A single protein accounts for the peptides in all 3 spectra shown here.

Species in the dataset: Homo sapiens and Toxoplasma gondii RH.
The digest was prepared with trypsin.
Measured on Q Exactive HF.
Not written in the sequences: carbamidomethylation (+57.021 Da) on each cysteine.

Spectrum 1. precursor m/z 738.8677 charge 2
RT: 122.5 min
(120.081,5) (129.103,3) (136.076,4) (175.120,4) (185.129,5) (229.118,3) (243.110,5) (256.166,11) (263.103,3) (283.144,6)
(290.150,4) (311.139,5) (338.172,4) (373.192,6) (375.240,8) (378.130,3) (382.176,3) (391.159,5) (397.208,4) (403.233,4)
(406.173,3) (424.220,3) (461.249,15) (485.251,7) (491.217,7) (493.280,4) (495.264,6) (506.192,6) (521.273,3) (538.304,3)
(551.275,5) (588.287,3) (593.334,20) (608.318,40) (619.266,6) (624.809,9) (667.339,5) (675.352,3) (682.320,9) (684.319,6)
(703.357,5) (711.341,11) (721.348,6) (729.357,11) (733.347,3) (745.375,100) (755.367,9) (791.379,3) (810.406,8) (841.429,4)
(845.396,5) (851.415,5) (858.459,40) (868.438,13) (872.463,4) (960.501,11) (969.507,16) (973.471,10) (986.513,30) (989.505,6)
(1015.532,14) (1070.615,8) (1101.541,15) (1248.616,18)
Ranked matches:
1. IDFDQIHFGQTR | 99%
Interpreted peaks: y6 = 745.375, y7 = 858.459, y5 = 608.318, y8 = 986.513, y10 = 1248.616, y8-17 = 969.507, y4 = 461.249, y9 = 1101.541, y11^2 = 682.320, y10^2 = 624.809, y8-17^2 = 485.251, b4 = 491.217, internal-DFDQ = 506.192, b5 = 619.266, y6^2 = 373.192, y9^2 = 551.275, internal-FDQ = 391.159, b7-18 = 851.415, Imm-F = 120.081, y7-17 = 841.429, y1 = 175.120, b2 = 229.118, internal-DF = 263.103, internal-DFD = 378.130

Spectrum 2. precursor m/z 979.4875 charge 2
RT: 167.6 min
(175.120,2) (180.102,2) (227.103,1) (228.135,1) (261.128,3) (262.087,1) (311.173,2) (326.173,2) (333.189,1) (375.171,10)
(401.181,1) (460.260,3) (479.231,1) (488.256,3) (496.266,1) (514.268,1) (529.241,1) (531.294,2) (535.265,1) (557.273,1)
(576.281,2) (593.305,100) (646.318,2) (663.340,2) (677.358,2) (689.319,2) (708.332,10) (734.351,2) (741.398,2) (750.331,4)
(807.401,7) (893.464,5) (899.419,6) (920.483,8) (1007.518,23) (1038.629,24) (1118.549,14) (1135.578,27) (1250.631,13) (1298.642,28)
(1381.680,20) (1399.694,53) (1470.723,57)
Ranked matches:
1. LM[Oxidation]NLATYQSLVDPYTGR | 99%
Interpreted peaks: y5 = 593.305, y13 = 1470.723, y12 = 1399.694, y11 = 1298.642, y10 = 1135.578, y9 = 1007.518, y12-18 = 1381.680, y10-17 = 1118.549, y6 = 708.332, b3 = 375.171, y8 = 920.483, y7 = 807.401, b2 = 261.128, a4 = 460.260, b4 = 488.256, y5-17 = 576.281, y1 = 175.120, b3-64 = 311.173, y4-17 = 479.231, internal-M[Oxidation]N = 262.087, y3 = 333.189, internal-NL = 228.135

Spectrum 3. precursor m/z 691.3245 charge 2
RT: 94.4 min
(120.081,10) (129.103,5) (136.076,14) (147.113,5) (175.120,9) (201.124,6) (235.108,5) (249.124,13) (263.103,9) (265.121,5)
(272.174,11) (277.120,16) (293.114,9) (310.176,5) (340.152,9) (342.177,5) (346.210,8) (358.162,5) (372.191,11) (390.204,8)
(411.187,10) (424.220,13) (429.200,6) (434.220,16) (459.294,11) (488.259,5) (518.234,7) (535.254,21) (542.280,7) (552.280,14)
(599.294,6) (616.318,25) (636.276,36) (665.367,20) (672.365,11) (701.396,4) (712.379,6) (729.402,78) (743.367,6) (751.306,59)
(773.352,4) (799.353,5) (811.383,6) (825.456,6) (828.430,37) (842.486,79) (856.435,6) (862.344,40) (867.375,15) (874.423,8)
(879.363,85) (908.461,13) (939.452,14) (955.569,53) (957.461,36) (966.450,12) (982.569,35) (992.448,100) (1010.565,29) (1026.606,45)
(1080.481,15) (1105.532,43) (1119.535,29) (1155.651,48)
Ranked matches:
1. EFLLQDSDMQR | 99%
Interpreted peaks: y8 = 992.448, y7 = 879.363, y6 = 751.306, y9 = 1105.532, y7-17 = 862.344, y5 = 636.276, b2 = 277.120, y3 = 434.220, a2 = 249.124, b3-18 = 372.191, Imm-F = 120.081, y1 = 175.120, b3 = 390.204
Another precursor seems to contribute: FDYEYIQNYK (2+), giving y1 = 147.113, b2 = 263.103, y2 = 310.176, y3 = 424.220, y4 = 552.280, y5 = 665.367, y6 = 828.430

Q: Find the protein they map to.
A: DNA helicase (BN1205_070150, A0A125YPL0, Toxoplasma gondii).

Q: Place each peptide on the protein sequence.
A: EFLLQDSDMQR (147-157), LMNLATYQSLVDPYTGR (899-915), IDFDQIHFGQTR (916-927).

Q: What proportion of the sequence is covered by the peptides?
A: 4% of the sequence (40 out of 1014 residues).